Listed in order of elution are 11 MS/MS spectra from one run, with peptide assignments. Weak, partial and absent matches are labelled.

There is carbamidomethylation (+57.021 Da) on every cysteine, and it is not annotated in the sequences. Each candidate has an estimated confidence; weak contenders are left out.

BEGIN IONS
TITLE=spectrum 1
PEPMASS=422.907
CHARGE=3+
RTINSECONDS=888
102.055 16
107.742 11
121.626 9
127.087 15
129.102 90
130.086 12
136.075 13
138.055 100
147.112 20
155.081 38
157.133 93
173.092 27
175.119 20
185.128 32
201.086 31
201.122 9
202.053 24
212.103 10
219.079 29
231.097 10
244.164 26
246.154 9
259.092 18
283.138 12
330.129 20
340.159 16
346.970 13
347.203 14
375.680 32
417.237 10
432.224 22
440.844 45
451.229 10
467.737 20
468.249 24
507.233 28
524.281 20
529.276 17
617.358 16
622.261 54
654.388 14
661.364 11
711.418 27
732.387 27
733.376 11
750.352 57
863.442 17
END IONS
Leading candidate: IAEELGPNAKPK
Certainty: very likely, 90%
Next best: -
Bond coverage: 5 of 11
Organism: Aspergillus brasiliensis
Identified fragments:
- Imm-E, 102.055
- y1-H2O, 129.102
- y1-NH3, 130.086
- y1, 147.112
- a2, 157.133
- b2, 185.128
- y2, 244.164
- y6, 654.388
- y7, 711.418

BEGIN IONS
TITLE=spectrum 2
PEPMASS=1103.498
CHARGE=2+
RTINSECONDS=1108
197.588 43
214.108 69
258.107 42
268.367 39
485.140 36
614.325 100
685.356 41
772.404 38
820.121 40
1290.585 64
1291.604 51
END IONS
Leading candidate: EQQESQSVDASGSTSAPSPASR
Certainty: toss-up, 60%
Next best: anything else (toss-up, 40%)
Identified fragments:
- b2, 258.107
- y6, 614.325
- y7, 685.356
- y14, 1290.585

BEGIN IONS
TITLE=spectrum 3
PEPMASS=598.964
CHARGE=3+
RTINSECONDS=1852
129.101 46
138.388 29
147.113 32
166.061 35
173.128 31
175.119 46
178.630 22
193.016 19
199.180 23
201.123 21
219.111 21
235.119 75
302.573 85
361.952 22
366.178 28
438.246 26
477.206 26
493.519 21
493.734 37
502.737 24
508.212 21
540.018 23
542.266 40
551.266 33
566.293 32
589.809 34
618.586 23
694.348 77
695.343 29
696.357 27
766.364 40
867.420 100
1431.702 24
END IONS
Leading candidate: SLQHIDPHTAEYIDR
Certainty: near certain, 99%
Next best: -
Bond coverage: 8 of 14
Organism: Aspergillus brasiliensis
Identified fragments:
- a2, 173.128
- y1, 175.119
- b2, 201.123
- internal PH, 235.119
- internal HID, 366.178
- y8-H2O^2+, 493.734
- y8^2+, 502.737
- b10-NH3^2+, 542.266
- y9^2+, 551.266
- y4, 566.293
- b6, 694.348
- y5, 695.343
- y6, 766.364
- y7, 867.420

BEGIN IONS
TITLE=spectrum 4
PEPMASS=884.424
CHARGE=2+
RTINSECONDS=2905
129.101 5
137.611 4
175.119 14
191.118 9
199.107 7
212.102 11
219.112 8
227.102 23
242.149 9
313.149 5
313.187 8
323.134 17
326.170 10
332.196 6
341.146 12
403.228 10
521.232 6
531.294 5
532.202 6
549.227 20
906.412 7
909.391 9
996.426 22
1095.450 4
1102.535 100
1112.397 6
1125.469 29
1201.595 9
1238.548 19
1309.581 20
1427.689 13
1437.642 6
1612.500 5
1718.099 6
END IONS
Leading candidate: EPNPEVPVSTAEDLDR
Certainty: very likely, 90%
Next best: -
Bond coverage: 7 of 15
Organism: Aspergillus brasiliensis
Identified fragments:
- y1, 175.119
- a2, 199.107
- internal PN, 212.102
- b2, 227.102
- a3, 313.149
- b3-H2O, 323.134
- internal PEV, 326.170
- b3, 341.146
- y3, 403.228
- b5-H2O, 549.227
- y8, 906.412
- y10, 1102.535
- y11, 1201.595
- y13, 1427.689

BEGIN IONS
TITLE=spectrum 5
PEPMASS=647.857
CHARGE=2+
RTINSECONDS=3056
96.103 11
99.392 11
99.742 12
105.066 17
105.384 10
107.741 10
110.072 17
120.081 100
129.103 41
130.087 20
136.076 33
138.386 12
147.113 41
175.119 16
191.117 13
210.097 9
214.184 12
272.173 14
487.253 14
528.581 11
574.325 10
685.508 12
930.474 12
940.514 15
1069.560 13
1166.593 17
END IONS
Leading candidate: KPEFLISDFAK
Certainty: very likely, 90%
Next best: -
Bond coverage: 4 of 10
Organism: Aspergillus brasiliensis
Identified fragments:
- Imm-F, 120.081
- y1-H2O, 129.103
- y1-NH3, 130.087
- y1, 147.113
- internal PEFL, 487.253
- y8, 940.514
- y9, 1069.560
- y10, 1166.593

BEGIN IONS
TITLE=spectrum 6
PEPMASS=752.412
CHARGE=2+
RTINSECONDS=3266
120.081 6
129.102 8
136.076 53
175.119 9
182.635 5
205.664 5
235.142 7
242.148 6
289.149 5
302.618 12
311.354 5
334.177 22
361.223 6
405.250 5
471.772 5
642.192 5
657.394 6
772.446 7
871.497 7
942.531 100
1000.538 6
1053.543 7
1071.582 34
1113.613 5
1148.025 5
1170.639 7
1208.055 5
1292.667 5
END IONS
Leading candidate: LGYVEPSTAVQALR
Certainty: very likely, 90%
Next best: -
Bond coverage: 5 of 13
Organism: Aspergillus brasiliensis
Identified fragments:
- Imm-Y, 136.076
- y1, 175.119
- b3, 334.177
- y9^2+, 471.772
- y6, 657.394
- y9, 942.531
- y10, 1071.582
- y11, 1170.639

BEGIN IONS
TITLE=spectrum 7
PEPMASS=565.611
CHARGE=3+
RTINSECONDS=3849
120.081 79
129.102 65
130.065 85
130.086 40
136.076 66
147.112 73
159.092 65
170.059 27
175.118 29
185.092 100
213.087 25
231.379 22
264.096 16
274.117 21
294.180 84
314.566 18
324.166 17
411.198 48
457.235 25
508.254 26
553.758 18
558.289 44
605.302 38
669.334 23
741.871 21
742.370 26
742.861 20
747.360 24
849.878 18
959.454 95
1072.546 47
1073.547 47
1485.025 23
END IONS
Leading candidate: DPSSVHISWQTYFK
Certainty: near certain, 99%
Next best: -
Bond coverage: 8 of 13
Organism: Aspergillus brasiliensis
Identified fragments:
- Imm-F, 120.081
- y1-H2O, 129.102
- y1-NH3, 130.086
- Imm-Y, 136.076
- y1, 147.112
- Imm-W, 159.092
- a2, 185.092
- b2, 213.087
- internal SW, 274.117
- y2, 294.180
- internal SVH, 324.166
- internal SSVH, 411.198
- y3, 457.235
- y4, 558.289
- y9^2+, 605.302
- y5-NH3, 669.334
- y12^2+, 741.871
- y12^2+ M+1, 742.370
- y7, 959.454
- y8, 1072.546
- y8 M+1, 1073.547

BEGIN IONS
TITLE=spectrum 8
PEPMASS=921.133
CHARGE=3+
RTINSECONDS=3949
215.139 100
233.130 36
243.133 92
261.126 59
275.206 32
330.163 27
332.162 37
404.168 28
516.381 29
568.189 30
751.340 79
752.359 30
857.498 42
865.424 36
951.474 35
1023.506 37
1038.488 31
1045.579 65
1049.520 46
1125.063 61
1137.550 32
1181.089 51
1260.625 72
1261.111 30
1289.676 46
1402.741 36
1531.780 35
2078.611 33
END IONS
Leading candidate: IESALSDAMAQLEIEDSTPEDLKKK
Certainty: very likely, 90%
Next best: -
Bond coverage: 11 of 24
Organism: Aspergillus brasiliensis
Identified fragments:
- a2, 215.139
- b2, 243.133
- y2, 275.206
- b3, 330.163
- y4, 516.381
- y7, 857.498
- y18^2+, 1023.506
- y9, 1045.579
- y21^2+, 1181.089
- y11, 1289.676
- y12, 1402.741
- y13, 1531.780

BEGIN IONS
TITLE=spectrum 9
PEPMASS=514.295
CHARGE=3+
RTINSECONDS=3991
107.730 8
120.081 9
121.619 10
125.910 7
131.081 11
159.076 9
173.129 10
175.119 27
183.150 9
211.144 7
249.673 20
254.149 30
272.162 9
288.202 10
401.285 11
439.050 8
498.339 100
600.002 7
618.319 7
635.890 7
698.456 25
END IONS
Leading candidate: SAIEVLAEVMPILR
Certainty: very likely, 90%
Next best: -
Bond coverage: 6 of 13
Organism: Aspergillus brasiliensis
Identified fragments:
- a2, 131.081
- b2, 159.076
- y1, 175.119
- internal PI-CO, 183.150
- internal PI, 211.144
- y4^2+, 249.673
- b3-H2O, 254.149
- b3, 272.162
- y2, 288.202
- y3, 401.285
- y4, 498.339

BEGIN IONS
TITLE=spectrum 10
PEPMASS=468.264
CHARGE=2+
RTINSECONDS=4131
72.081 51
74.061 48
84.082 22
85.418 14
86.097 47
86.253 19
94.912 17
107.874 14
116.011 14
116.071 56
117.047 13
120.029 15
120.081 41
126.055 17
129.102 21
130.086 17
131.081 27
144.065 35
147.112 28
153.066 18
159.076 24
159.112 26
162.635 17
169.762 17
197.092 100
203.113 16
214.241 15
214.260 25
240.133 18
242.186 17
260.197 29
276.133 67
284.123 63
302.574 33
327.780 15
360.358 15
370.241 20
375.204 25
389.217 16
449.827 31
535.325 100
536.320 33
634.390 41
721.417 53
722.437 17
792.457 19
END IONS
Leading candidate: (ac)-TASVFQLK
Certainty: near certain, 99%
Next best: -
Bond coverage: 6 of 7
Organism: Aspergillus brasiliensis
Identified fragments:
- Imm-V, 72.081
- Imm-T, 74.061
- Imm-K-NH3, 84.082
- Imm-L/I, 86.097
- a1, 116.071
- Imm-F, 120.081
- y1-H2O, 129.102
- y1-NH3, 130.086
- internal AS-CO, 131.081
- b1, 144.065
- y1, 147.112
- internal AS, 159.076
- b2-H2O, 197.092
- y2-H2O, 242.186
- y2, 260.197
- internal FQ, 276.133
- b3-H2O, 284.123
- y3-H2O, 370.241
- internal VFQ, 375.204
- internal FQL, 389.217
- y4, 535.325
- y5, 634.390
- y6, 721.417
- y7, 792.457

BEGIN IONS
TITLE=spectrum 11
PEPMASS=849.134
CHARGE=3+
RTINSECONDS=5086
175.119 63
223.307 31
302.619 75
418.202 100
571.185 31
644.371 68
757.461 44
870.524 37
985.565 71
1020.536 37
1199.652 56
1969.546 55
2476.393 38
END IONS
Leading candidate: VKIYTDASAALAAADVDLLLLGADR
Certainty: very likely, 90%
Next best: -
Bond coverage: 8 of 24
Organism: Aspergillus brasiliensis
Identified fragments:
- y1, 175.119
- y4, 418.202
- y6, 644.371
- y7, 757.461
- y8, 870.524
- y9, 985.565
- b10, 1020.536
- y11, 1199.652

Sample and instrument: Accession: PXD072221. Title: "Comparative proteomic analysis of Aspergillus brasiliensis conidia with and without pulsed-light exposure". The sample derives from Aspergillus brasiliensis CBS 101740. Conditions of this sample: strain: CBS 101740; material: conidia; treatment: untreated control; dose: 0 J/cm2. The enzyme used for digestion was trypsin. Data acquired on Q Exactive HF.